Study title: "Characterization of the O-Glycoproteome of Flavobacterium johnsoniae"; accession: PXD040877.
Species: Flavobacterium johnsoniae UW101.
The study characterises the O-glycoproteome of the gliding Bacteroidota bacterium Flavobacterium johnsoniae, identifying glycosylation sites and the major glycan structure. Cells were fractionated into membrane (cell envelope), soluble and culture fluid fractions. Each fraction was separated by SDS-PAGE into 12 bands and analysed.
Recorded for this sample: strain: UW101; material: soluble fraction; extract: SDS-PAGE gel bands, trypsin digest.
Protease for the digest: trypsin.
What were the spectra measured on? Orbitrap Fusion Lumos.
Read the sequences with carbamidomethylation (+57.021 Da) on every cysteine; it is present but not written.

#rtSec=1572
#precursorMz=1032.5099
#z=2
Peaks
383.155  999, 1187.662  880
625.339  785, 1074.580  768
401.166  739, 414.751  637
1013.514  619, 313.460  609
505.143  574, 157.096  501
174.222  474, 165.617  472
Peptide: SPSEYANQLNVHVNHLNK
Estimated confidence: uncertain, 60%
Measured neutral mass: 2063.005 Da
Peaks accounted for: 383.155 = b4-H2O; 1187.662 = y10; 625.339 = y5; 1074.580 = y9; 401.166 = b4; 157.096 = a2